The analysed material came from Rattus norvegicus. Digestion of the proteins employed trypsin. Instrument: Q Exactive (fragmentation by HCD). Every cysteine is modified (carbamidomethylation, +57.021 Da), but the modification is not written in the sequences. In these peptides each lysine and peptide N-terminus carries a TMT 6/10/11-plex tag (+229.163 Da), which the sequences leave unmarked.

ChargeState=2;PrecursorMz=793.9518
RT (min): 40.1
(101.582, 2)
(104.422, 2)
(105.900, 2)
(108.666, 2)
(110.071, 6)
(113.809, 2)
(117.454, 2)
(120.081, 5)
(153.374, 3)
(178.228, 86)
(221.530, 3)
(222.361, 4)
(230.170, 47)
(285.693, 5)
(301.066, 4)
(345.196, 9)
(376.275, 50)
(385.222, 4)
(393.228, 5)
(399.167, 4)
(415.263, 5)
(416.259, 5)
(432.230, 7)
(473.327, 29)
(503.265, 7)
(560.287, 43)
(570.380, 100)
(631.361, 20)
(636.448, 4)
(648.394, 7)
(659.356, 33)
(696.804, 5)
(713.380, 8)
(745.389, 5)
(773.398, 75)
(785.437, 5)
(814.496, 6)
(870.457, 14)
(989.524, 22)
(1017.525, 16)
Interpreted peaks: y1 +K = 376.275, y2 +P = 473.327, y3 +P = 570.380, y5 +PF = 814.496, b1 +D = 345.196, b2 +S = 432.230, b3 +A = 503.265, b4 +G = 560.287, b5 +V = 659.356, b6 +N = 773.398, b7 +P = 870.457, b8 +F = 1017.525, a5 = 631.361, a8 = 989.524, p-NH3++ = 785.437, imm(F) = 120.081, tag ion = 230.170
Ranked matches:
1) DSAGVNPFPPK - 99%
Chemical formula: C67[13C]8H117N15[15N]2O20
Calculated mass: 1585.8870 Da
Precursor mass error: +1.3 ppm
Share of listed intensity explained: 73%
Backbone bonds with an ion: 10 of 10
Residues the ladder does not order: none